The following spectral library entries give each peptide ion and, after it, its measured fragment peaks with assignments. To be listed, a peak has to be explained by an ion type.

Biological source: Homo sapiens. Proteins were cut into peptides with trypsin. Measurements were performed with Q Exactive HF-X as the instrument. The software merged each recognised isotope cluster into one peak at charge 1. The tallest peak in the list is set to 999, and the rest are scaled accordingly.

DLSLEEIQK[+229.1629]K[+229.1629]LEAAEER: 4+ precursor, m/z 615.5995
102.0552 (rel. 51) (Imm-E)
158.0929 (rel. 34) (y1-NH3+)
175.1195 (rel. 203) (y1+)
201.1241 (rel. 999) (a2+)
215.1398 (rel. 33) (int LE-CO)
229.1192 (rel. 184) (b2+)
230.1710 (rel. 320) (whole tag)
243.1348 (rel. 30) (int LE)
259.0935 (rel. 43) (int EE)
298.1410 (rel. 122) (b3-H2O+)
304.1628 (rel. 203) (y2+)
316.1515 (rel. 70) (b3+)
330.1672 (rel. 31) (int SLE)
575.2802 (rel. 76) (y5+)
704.3245 (rel. 33) (y6+)
817.4079 (rel. 46) (y7+)
1174.6646 (rel. 65) (y8+)
1531.9260 (rel. 48) (y9+)
1659.9858 (rel. 88) (y10+)
1773.0695 (rel. 111) (y11+)
1902.1127 (rel. 160) (y12+)
2031.1562 (rel. 261) (y13+)
2144.2390 (rel. 121) (y14+)
2214.2610 (rel. 30) (y15-NH3+)
2231.2727 (rel. 322) (y15+)
Probability correct: 0.99